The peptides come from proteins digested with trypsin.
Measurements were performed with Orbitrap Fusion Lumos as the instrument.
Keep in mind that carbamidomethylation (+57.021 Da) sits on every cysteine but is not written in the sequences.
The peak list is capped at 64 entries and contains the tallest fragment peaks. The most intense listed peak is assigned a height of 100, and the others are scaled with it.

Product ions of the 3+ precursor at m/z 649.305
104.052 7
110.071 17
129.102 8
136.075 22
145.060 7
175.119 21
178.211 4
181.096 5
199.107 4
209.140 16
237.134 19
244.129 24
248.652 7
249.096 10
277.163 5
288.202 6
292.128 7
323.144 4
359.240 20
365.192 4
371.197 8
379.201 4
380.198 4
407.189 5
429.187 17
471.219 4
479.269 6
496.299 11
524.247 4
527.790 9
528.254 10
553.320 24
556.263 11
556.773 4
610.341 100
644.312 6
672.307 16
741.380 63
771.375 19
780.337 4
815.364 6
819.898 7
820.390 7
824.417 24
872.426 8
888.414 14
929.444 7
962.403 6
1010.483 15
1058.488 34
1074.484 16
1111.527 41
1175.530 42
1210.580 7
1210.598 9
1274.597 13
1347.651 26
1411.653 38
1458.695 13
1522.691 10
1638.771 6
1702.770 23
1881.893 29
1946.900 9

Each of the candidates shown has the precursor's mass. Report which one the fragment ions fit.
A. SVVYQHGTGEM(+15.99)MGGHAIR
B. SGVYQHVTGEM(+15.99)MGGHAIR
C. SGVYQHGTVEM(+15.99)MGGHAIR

B.

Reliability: high
Identified fragments: 104.052: M immonium, 110.071: H immonium, 136.075: Y immonium, 145.060: b2, 175.119: y1, 209.140: int(HV-28), 237.134: int(HV), 244.129: b3, 248.652: y4(2+), 277.163: y5(2+), 288.202: y2, 292.128: int(YQ), 323.144: int(GGHA), 359.240: y3, 365.192: int(QHV), 371.197: y7(2+), 407.189: b4, 429.187: int(YQH), 479.269: y4-17, 496.299: y4, 528.254: int(VYQH), 553.320: y5, 610.341: y6, 644.312: a6, 672.307: b6, 741.380: y7, 771.375: b7, 824.417: y8-64, 872.426: b8, 888.414: y8, 929.444: b9, 1010.483: y10-64, 1058.488: b10, 1074.484: y10, 1111.527: y11-64, 1175.530: y11, 1210.598: y12-64, 1274.597: y12, 1347.651: y13-64, 1411.653: y13, 1522.691: y14-17, 1638.771: y15-64, 1702.770: y15